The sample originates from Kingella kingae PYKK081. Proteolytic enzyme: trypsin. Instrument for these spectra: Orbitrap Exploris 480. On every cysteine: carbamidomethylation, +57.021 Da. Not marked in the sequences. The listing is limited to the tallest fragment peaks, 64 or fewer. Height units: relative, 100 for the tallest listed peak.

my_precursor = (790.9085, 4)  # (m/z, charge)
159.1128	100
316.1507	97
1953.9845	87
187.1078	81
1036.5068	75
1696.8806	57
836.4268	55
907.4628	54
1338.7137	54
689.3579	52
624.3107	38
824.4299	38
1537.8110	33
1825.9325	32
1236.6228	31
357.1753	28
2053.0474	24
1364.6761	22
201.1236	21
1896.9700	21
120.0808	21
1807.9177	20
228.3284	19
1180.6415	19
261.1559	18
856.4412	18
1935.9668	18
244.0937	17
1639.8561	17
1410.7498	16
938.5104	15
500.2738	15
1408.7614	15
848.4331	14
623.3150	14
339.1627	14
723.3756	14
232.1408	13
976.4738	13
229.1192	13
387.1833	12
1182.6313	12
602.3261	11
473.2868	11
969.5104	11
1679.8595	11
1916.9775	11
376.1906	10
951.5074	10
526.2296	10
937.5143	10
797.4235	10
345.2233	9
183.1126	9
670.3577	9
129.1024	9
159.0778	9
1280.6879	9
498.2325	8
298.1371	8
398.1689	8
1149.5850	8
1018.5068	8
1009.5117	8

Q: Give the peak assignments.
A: 120.08 (Imm-F) | 159.08 (b(2)) | 232.14 (y(2)) | 298.14 (internal SLD-H2O) | 316.15 (internal SLD) | 345.22 (y(3)) | 357.18 (internal INE) | 387.18 (b(4)) | 473.29 (y(4)) | 500.27 (b(5)) | 602.33 (y(5)) | 689.36 (y(6)) | 723.38 (y(13)-H2O^2) | 836.43 (y(7)) | 856.44 (b(8)) | 907.46 (y(8)) | 951.51 (b(9)-H2O) | 969.51 (b(9)) | 1018.51 (y(9)-H2O) | 1036.51 (y(9)) | 1149.59 (y(10)) | 1182.63 (b(11)) | 1236.62 (y(11)) | 1364.68 (y(12)) | 1679.86 (b(16)-H2O)

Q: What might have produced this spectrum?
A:
#1 ASLDLINELVNNISNSVQSIEAFSEQLGR (high, 99%)